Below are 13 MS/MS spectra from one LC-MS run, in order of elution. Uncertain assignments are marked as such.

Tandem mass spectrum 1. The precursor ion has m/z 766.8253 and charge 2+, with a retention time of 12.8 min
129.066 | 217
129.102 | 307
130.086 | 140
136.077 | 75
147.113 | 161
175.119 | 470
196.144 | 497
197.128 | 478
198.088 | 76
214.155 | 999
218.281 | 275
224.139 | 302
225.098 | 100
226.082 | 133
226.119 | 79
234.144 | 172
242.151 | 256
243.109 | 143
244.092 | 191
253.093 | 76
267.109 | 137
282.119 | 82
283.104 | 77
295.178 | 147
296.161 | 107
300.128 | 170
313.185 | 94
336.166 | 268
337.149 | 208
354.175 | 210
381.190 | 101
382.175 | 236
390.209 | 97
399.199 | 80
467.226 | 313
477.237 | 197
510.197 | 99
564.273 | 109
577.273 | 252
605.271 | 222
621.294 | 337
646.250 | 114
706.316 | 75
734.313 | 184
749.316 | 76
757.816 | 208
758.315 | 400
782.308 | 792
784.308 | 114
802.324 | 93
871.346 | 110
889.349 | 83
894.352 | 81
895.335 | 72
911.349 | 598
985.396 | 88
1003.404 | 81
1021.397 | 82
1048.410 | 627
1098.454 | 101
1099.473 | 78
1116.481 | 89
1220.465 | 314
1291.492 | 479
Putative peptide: QIAGDHEC[+58.0055]GSSSQR
Confidence: 90%
Species: Mus musculus
Peak identities: a2 (214.155) | y7 (782.308) | y9 (1048.410) | y8 (911.349) | y12 (1291.492) | y1 (175.119) | precursor-NH3²⁺ (758.315) | y6 (621.294) | y11 (1220.465) | b5-H2O (467.226) | b2-H2O (224.139) | b2 (242.151) | b6-NH3 (605.271) | internal AG (129.066) | precursor-H2O²⁺ (757.816) | y4 (477.237) | internal AGD (244.092) | b7-NH3 (734.313) | b3-H2O (295.178) | internal HE (267.109) | y12²⁺ (646.250) | y5 (564.273) | b3-NH3 (296.161) | internal DH-CO (225.098) | y3 (390.209) | b3 (313.185) | internal DH (253.093) | b8-NH3 (895.335)

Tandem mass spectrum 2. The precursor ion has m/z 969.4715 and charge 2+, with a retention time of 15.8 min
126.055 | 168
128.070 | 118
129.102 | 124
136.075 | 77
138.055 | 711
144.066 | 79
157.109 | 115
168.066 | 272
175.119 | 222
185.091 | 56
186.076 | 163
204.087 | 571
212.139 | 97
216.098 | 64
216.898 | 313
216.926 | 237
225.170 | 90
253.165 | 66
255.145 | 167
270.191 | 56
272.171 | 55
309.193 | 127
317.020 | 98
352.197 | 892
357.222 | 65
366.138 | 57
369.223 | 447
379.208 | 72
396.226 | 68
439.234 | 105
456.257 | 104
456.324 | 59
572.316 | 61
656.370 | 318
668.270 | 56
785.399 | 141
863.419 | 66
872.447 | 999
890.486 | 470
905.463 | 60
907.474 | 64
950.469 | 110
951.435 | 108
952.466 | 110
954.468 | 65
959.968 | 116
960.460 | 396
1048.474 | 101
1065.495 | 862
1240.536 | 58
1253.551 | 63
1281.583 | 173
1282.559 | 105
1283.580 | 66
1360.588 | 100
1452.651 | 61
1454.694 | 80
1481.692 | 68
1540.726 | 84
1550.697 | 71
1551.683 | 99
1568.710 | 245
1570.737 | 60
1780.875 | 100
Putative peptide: RLSQSSYQDSESLSPPR via the M+1 peak
Confidence: 99%
Molecular formula: C80H129N25O31
Explained intensity: 55%
Species: Mus musculus
Residues the ladder does not order: R1-L2, S6-Q8, S10-E11, S12-L13
Peak identities: y8 (872.447) | y3-NH3 (352.197) | b9 (1065.495) | y3 (369.223) | precursor-NH3²⁺ (960.460) | y6 (656.370) | b14 (1568.710) | y1 (175.119) | b11 (1281.583) | y2-NH3 (255.145) | precursor-H2O²⁺ (959.968) | y1-H2O (157.109) | b8 (950.469) | y4-NH3 (439.234) | y4 (456.257) | b9-NH3 (1048.474) | b14-NH3 (1551.683) | a14 (1540.726) | immonium Y (136.075) | b14-H2O (1550.697) | b13 (1481.692) | b2-NH3 (253.165) | b3 (357.222) | internal SQ (216.098) | b5 (572.316) | y13 (1452.651) | b2 (270.191) | internal SP (185.091) | y2 (272.171)

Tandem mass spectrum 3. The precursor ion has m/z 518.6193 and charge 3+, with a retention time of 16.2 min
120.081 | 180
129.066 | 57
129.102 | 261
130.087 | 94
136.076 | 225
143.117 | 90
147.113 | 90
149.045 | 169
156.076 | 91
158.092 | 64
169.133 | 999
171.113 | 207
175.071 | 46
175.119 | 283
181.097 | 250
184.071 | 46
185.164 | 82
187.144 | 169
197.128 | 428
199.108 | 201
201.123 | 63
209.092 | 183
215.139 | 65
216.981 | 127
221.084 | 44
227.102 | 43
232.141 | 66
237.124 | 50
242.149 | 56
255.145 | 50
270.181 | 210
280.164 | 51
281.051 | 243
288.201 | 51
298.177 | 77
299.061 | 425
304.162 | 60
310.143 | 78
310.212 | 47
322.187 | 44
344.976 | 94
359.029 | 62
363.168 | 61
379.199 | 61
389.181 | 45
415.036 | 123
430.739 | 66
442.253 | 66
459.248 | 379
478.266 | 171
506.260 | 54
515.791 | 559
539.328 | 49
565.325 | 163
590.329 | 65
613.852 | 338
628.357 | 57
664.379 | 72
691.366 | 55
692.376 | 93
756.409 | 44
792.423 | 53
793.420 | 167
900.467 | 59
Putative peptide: EPTPVLGSGASVGR(+14.02)GR
Confidence: 85%
Molecular formula: C65H112N22O22
Explained intensity: 35%
Species: Mus musculus
Residues the ladder does not order: E1-P2, S8-R14
Peak identities: y11²⁺ (515.791) | y10²⁺ (459.248) | y13²⁺ (613.852) | y1 (175.119) | internal VLG (270.181) | a2 (199.108) | b2-H2O (209.092) | y12²⁺ (565.325) | b3-H2O (310.143) | internal TPV (298.177) | y14²⁺ (664.379) | y2 (232.141) | y4-NH3 (442.253) | y9²⁺ (430.739) | y1-NH3 (158.092) | y10-NH3 (900.467) | y6-NH3 (628.357) | b5-H2O (506.260) | internal TPV-H2O (280.164) | internal PVL (310.212) | y8-NH3 (756.409) | b2 (227.102)

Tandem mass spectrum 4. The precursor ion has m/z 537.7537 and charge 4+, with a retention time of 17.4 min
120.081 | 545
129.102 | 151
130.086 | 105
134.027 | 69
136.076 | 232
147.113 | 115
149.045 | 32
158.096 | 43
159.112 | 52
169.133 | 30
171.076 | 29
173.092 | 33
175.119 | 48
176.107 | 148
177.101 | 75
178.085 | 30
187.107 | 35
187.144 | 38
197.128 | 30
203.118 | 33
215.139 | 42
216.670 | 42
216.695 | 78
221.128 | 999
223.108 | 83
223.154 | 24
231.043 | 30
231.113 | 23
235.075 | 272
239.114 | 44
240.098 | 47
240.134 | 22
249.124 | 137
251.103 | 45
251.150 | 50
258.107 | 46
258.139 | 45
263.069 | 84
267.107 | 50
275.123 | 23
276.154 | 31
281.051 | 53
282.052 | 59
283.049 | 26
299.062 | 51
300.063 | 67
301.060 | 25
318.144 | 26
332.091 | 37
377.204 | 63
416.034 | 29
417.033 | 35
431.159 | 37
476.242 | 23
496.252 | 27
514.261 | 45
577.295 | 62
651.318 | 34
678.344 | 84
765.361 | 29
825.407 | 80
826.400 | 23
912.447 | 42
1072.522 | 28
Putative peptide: TFTC[+58.0055]SVLHEGLHNHHTEK
Confidence: 90%
Peak identities: a2 (221.128) | immonium F (120.081) | internal TC[+58.0055]-CO (235.075) | y1-H2O (129.102) | b2 (249.124) | y1 (147.113) | y1-NH3 (130.086) | internal TC[+58.0055] (263.069) | y3 (377.204) | internal SV-CO (159.112) | internal LH (251.150) | internal HE (267.107) | y4 (514.261) | internal HT (239.114) | internal SV (187.107) | y5 (651.318) | y2 (276.154) | y6 (765.361) | y9 (1072.522) | y4-H2O (496.252) | internal LH-CO (223.154) | b2-H2O (231.113) | internal HH (275.123)

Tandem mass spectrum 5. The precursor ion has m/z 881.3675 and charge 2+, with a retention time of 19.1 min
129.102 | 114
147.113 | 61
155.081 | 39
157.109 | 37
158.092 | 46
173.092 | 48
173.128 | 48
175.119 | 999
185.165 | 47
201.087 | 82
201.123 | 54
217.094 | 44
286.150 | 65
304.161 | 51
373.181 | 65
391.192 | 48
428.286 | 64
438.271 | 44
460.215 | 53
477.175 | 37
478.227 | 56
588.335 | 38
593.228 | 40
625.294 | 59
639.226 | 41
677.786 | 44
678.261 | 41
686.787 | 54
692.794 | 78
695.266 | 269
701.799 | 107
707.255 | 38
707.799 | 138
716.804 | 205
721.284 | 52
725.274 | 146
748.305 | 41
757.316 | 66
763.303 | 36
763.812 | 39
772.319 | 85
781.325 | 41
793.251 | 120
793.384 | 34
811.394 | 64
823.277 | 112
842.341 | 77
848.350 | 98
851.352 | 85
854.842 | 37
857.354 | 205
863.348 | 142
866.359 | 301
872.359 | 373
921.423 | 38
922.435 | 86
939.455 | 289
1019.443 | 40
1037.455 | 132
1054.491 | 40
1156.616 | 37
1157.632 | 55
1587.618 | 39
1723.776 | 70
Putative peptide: AEEPGVSDQSVFSSER + a calcium ion in place of two protons (+37.947 Da) (site open)
Confidence: 90%
Species: Mus musculus
Peak identities: y1 (175.119) | precursor-H2O²⁺ (872.359) | y8 (939.455) | y9-NH3 (1037.455) | b8 (823.277) | y14-H2O²⁺ (772.319) | b2 (201.087) | y2-H2O (286.150) | y3-H2O (373.181) | y7 (811.394) | y5 (625.294) | y4 (478.227) | y4-H2O (460.215) | y2 (304.161) | y3 (391.192) | a2 (173.092) | y1-NH3 (158.092) | y14²⁺ (781.325) | internal PG (155.081) | b15 (1587.618) | y1-H2O (157.109) | y7-H2O (793.384)

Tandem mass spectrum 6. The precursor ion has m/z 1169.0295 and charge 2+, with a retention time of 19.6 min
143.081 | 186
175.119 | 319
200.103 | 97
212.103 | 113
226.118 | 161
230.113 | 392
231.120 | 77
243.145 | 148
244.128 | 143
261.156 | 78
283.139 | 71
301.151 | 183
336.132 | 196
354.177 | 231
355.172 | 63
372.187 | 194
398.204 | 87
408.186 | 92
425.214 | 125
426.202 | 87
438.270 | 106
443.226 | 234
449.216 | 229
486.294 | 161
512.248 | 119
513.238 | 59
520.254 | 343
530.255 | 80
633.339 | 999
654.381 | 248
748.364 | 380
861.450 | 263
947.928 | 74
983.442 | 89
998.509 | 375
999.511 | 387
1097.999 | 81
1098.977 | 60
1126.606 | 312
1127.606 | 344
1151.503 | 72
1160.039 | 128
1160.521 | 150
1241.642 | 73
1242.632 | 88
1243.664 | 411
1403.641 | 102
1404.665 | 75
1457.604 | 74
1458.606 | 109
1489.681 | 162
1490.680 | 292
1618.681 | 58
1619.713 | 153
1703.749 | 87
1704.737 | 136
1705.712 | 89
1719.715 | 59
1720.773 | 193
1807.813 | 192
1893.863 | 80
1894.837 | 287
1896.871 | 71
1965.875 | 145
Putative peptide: AATQASSTESC[+58.0055]DKHLDLALC[+58.0055]R via the M+1 peak
Confidence: 90%
Species: Mus musculus
Peak identities: y5 (633.339) | internal TQ (230.113) | y8+i (999.511) | y6 (748.364) | y8 (998.509) | y9+i (1127.606) | y4 (520.254) | y1 (175.119) | y9 (1126.606) | y12+i (1490.680) | y7 (861.450) | b5 (443.226) | b4-H2O (354.177) | y3 (449.216) | y2 (336.132) | b4 (372.187) | b2 (143.081) | internal ATQ (301.151) | y12 (1489.681) | b3-H2O (226.118) | b3 (244.128) | b5-H2O (425.214) | b6-H2O (512.248) | internal TQ-H2O (212.103) | b14-H2O+i (1458.606) | internal QA (200.103) | b5-NH3 (426.202) | b6 (530.255) | b14-H2O (1457.604) | y10 (1241.642) | internal ATQ-H2O (283.139) | b6-NH3 (513.238)

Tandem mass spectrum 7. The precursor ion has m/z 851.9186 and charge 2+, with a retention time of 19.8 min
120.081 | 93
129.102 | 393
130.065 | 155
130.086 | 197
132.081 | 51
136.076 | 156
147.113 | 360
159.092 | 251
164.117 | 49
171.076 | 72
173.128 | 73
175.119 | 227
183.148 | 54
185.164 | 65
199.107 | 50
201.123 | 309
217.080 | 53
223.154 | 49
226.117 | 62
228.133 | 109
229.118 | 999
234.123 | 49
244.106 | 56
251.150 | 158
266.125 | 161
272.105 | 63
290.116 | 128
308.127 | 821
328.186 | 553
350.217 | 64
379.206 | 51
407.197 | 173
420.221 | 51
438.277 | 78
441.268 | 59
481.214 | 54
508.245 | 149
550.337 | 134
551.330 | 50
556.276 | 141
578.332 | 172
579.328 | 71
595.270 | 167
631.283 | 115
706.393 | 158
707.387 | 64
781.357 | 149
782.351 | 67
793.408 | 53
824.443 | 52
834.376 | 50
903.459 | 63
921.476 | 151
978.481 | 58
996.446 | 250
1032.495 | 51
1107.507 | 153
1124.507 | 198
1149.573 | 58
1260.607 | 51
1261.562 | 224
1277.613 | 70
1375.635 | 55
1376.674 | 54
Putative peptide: VEVLHQSQWSTVC[+58.0055]K via the M+1 peak
Confidence: 90%
Species: Mus musculus
Peak identities: b2 (229.118) | y2 (308.127) | b3 (328.186) | y1-H2O (129.102) | y1 (147.113) | a2 (201.123) | immonium W (159.092) | y8 (996.446) | y10 (1261.562) | y9 (1124.507) | y1-NH3 (130.086) | y3 (407.197) | b5 (578.332) | y5 (595.270) | internal HQ (266.125) | internal LH (251.150) | b6 (706.393) | b8 (921.476) | y4 (508.245) | y6 (781.357) | a5 (550.337) | y2-H2O (290.116) | y10²⁺ (631.283) | b11-H2O (1277.613) | internal VLH (350.217) | b8-H2O (903.459) | b4 (441.268) | internal HQSQ (481.214) | b12-H2O (1376.674) | b7 (793.408) | internal LHQ (379.206) | internal LH-CO (223.154)

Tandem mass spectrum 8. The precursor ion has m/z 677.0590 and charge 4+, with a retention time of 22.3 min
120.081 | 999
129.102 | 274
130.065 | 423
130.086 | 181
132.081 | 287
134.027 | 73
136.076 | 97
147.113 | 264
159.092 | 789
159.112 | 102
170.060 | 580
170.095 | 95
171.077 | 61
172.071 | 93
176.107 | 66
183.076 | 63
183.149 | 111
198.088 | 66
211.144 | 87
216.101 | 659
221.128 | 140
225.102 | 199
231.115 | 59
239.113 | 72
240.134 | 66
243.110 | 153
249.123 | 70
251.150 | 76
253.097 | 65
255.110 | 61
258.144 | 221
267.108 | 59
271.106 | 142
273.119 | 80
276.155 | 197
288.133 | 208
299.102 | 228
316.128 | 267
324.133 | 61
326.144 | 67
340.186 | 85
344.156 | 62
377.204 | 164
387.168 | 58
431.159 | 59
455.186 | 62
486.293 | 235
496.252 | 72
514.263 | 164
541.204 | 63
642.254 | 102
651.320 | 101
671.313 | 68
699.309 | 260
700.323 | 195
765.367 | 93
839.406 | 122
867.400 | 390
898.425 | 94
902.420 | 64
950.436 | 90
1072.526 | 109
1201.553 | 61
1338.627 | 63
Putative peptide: WEAGNTFTC[+58.0055]SVLHEGLHNHHTEK
Confidence: 90%
Peak identities: immonium F (120.081) | immonium W (159.092) | y1-H2O (129.102) | b2 (316.128) | y1 (147.113) | y2-H2O (258.144) | a2 (288.133) | y2 (276.155) | y1-NH3 (130.086) | y4 (514.263) | y3 (377.204) | internal AGN (243.110) | y9 (1072.526) | b6-NH3 (642.254) | y5 (651.320) | internal GN (172.071) | y6 (765.367) | y16²⁺ (950.436) | internal GNT (273.119) | internal LH (251.150) | y4-H2O (496.252) | internal HT (239.113) | y4-NH3²⁺ (249.123) | y7 (902.420) | b5-NH3 (541.204) | y11 (1338.627) | internal AGNT (344.156) | internal GNT-H2O (255.110) | internal HE (267.108) | b3 (387.168)

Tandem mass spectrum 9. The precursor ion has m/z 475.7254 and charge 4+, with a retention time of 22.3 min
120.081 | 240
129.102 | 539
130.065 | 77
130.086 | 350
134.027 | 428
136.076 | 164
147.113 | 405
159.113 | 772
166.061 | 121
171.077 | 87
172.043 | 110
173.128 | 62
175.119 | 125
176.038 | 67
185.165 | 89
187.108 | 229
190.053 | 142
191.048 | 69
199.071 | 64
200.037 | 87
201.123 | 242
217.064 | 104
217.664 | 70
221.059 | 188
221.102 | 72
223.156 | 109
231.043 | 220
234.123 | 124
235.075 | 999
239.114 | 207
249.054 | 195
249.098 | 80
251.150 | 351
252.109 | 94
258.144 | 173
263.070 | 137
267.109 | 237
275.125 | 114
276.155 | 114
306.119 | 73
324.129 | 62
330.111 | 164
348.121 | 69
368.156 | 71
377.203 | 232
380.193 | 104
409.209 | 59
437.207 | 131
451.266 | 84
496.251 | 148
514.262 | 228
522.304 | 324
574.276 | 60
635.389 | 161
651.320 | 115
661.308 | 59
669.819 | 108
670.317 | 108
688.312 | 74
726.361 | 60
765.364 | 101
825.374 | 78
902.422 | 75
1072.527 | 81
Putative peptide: TC[+58.0055]SVLHEGLHNHHTEK
Confidence: 90%
Peak identities: a2 (235.075) | y1-H2O (129.102) | y1 (147.113) | y1-NH3 (130.086) | y3 (377.203) | y4 (514.262) | y2-H2O (258.144) | internal C[+58.0055]SV-H2O (330.111) | y4-H2O (496.251) | b2 (263.070) | y5 (651.320) | y2 (276.155) | y11²⁺+i (670.317) | y11²⁺ (669.819) | internal LHE (380.193) | y6 (765.364) | y9 (1072.527) | y7 (902.422) | internal HEG-H2O (306.119) | internal HTE (368.156) | internal C[+58.0055]SV (348.121) | internal HEG (324.129) | y12²⁺ (726.361) | y11-NH3²⁺ (661.308)

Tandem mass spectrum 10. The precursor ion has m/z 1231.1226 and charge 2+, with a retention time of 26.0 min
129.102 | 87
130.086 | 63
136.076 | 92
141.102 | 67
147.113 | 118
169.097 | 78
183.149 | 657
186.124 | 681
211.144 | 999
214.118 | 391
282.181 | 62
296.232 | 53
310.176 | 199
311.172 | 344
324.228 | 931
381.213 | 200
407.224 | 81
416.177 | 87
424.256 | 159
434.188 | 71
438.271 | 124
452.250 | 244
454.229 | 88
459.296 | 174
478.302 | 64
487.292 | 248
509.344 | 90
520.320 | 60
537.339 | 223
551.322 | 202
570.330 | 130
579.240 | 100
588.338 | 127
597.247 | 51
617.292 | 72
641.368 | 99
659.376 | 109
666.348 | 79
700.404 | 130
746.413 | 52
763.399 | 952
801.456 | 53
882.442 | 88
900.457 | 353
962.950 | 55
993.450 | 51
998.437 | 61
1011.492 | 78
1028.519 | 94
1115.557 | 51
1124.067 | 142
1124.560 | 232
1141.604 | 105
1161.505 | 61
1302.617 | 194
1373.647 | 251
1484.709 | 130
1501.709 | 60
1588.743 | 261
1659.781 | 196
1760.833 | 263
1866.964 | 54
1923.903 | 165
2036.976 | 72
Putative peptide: NVPILYTASQAC[+58.0055]LQHPDVAAYK via the M+1 peak
Confidence: 90%
Species: Mus musculus
Peak identities: internal PI (211.144) | y7 (763.399) | internal PIL (324.228) | a2 (186.124) | internal PI-CO (183.149) | b2 (214.118) | y8 (900.457) | b3 (311.172) | y16 (1760.833) | y14 (1588.743) | y12 (1373.647) | internal PILY (487.292) | y4 (452.250) | y20²⁺+i (1124.560) | b5 (537.339) | y5 (551.322) | y3 (381.213) | y2 (310.176) | y15 (1659.781) | y11 (1302.617) | y17 (1923.903) | b4 (424.256) | y20²⁺ (1124.067) | b6 (700.404) | internal PILYT (588.338) | y1 (147.113) | internal PILYTA (659.376) | y10 (1141.604) | y9 (1028.519) | immonium Y (136.076) | a5 (509.344) | y8-H2O (882.442) | internal PDVAA (454.229) | y1-H2O (129.102) | b4-NH3 (407.224) | y6 (666.348) | y9-NH3 (1011.492) | y18 (2036.976) | internal PDVAAY (617.292) | y1-NH3 (130.086) | y13 (1501.709) | b7 (801.456) | y20-NH3²⁺ (1115.557)

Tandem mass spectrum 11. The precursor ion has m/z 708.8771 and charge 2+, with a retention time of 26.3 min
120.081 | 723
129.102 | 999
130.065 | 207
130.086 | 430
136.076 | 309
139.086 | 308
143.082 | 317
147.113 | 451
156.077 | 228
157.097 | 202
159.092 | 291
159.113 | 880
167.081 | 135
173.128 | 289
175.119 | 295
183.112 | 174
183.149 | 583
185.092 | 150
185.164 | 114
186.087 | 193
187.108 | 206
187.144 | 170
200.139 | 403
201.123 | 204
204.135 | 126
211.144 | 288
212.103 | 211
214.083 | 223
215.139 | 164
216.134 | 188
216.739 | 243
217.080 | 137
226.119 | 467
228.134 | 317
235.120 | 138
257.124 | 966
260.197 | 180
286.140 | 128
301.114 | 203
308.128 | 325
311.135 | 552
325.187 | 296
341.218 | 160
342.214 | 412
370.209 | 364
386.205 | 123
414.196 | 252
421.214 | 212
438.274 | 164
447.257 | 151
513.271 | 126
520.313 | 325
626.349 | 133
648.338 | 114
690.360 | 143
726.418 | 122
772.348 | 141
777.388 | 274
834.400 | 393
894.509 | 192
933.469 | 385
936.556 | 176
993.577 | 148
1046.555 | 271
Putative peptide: AANILVGENLIC[+58.0055]K via the M+1 peak
Confidence: 90%
Species: Mus musculus
Peak identities: y1-H2O (129.102) | b3 (257.124) | y1 (147.113) | y1-NH3 (130.086) | a4 (342.214) | y7 (834.400) | y8 (933.469) | b4 (370.209) | y2 (308.128) | b2 (143.082) | y6 (777.388) | y9 (1046.555) | internal GENL (414.196) | y3 (421.214) | internal GEN (301.114) | internal NIL (341.218) | internal VGE (286.140) | y5 (648.338)

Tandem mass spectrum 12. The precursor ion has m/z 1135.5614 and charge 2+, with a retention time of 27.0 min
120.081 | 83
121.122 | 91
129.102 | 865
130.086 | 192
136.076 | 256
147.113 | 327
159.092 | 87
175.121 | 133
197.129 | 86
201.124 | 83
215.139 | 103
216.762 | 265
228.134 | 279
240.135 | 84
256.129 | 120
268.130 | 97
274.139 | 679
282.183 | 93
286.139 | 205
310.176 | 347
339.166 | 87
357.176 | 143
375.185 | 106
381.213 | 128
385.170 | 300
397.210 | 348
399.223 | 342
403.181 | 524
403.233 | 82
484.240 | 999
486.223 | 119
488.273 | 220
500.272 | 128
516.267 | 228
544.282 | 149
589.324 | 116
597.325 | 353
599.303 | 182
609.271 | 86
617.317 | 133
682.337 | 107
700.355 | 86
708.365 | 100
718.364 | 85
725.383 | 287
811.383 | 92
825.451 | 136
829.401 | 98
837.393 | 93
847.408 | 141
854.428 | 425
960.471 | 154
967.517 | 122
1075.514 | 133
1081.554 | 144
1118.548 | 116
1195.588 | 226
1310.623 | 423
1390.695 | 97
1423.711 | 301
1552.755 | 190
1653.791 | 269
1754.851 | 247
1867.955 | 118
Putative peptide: SK(+58.01)ELTTEIDNNIEQISSYK
Confidence: 70%
Peak identities: y4 (484.240) | y1-H2O (129.102) | b2 (274.139) | b3 (403.181) | y7 (854.428) | y11 (1310.623) | y5 (597.325) | y3 (397.210) | y2 (310.176) | y1 (147.113) | y12 (1423.711) | b3-H2O (385.170) | y6 (725.383) | internal NI (228.134) | y14 (1653.791) | immonium Y (136.076) | y15 (1754.851) | b4 (516.267) | y10 (1195.588) | a4 (488.273) | y1-NH3 (130.086) | y13 (1552.755) | b5-H2O (599.303) | y9 (1081.554) | internal NIE (357.176) | b7 (847.408) | b5 (617.317) | b9 (1075.514) | y8 (967.517) | b2-H2O (256.129) | y16 (1867.955) | a3 (375.185) | internal LT (215.139) | y6-NH3 (708.365) | b7-H2O (829.401) | b14²⁺ (837.393) | internal NIE-H2O (339.166) | b6-H2O (700.355) | internal LT-H2O (197.129) | b6 (718.364) | internal IS (201.124)

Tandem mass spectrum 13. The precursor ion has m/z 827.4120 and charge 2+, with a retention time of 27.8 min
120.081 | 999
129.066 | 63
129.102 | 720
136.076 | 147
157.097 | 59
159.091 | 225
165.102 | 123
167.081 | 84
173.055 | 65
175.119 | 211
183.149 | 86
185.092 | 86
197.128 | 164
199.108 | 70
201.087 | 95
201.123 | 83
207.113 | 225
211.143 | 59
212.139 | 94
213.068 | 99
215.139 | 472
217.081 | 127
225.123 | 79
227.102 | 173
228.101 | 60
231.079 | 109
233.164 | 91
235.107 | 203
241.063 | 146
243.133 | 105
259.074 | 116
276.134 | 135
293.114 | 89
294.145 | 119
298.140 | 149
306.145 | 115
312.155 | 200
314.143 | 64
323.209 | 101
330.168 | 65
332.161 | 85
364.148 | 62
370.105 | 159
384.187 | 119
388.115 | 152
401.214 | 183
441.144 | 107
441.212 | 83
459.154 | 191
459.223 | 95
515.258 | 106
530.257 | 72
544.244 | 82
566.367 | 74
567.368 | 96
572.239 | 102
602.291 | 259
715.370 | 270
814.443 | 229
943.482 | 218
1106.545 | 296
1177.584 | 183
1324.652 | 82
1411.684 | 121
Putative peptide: none found

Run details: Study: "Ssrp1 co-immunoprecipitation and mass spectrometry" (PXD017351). Sample species: Mus musculus. Anti-HA magnetic bead immunoprecipitation from cell lysates, SDS elution, SDS-PAGE, digestion and labelling; EASY-nLC 1200 coupled to Q Exactive HF-X; searched with Proteome Discoverer 2.2. Conditions of this sample: strain: E14 embryonic stem cells; material: cells; treatment: control: 3HA tag only (empty pCAG-3HA); extract: anti-HA immunoprecipitation. The proteins had been digested by trypsin. MS2 fragmentation method: HCD.